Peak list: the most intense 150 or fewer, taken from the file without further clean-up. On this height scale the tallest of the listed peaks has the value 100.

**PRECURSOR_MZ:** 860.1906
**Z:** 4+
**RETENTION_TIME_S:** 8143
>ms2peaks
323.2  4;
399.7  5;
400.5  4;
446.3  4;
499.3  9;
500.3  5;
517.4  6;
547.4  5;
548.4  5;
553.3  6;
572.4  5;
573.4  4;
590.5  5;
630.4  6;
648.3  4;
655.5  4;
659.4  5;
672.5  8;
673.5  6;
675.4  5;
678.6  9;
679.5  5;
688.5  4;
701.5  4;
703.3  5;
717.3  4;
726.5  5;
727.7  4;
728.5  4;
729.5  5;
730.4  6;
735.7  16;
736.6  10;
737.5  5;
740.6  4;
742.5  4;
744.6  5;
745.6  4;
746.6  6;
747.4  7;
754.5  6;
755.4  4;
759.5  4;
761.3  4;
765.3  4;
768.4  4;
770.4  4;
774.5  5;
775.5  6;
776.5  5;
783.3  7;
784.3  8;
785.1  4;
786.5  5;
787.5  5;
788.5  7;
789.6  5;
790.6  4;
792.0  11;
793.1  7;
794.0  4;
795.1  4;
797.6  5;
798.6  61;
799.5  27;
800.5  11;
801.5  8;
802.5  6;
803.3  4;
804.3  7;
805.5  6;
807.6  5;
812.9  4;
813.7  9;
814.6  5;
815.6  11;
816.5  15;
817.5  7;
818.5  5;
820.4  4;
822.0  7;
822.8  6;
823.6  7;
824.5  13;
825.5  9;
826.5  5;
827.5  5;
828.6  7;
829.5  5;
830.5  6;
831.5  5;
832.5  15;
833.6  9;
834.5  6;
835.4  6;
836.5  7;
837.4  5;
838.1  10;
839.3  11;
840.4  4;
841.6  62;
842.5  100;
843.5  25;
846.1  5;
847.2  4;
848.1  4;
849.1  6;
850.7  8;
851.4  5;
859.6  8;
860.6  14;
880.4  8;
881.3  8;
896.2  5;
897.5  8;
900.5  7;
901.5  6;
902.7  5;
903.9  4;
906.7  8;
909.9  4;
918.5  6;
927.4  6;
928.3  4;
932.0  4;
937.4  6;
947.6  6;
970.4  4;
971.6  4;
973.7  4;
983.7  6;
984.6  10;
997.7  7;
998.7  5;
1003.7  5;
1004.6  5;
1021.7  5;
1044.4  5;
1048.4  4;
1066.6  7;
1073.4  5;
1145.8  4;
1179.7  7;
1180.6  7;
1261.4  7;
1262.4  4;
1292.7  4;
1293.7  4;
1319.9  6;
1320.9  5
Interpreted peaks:
798.6 → y8
799.5 → y8+i
735.7 → y14^2
832.5 → b7-H2O
792.0 → y15^2
833.6 → b7-H2O+i
678.6 → y13^2
499.3 → y5-H2O
630.4 → y6
517.4 → y5
937.4 → b8
703.3 → b6
446.3 → y4
Best candidate: LMTPEMFSEILCDDLDLNPLTFVPAIASAIR picked at isotope +2
Chance of being right: 0.90
Protein: SWI/SNF-related matrix-associated actin-dependent regulator of chromatin subfamily B member 1 (SMARCB1, Q12824); Protein's organism: Homo sapiens; Measured neutral mass: 3436.733 Da (M+2 peak)

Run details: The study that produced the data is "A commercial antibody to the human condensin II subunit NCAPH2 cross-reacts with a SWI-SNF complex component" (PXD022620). Sample organism: Homo sapiens. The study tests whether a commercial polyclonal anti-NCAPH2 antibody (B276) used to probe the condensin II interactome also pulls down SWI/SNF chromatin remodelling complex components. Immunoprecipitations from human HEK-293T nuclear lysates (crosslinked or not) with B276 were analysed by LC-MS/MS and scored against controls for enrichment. Sample conditions: extract: on-bead tryptic digest of immunoprecipitate; method: Orbitrap Fusion Lumos, 50 cm C18 column. Digestion enzyme: trypsin. These are CID spectra. Fragments were measured at unit resolution, so match them within 0.5 m/z.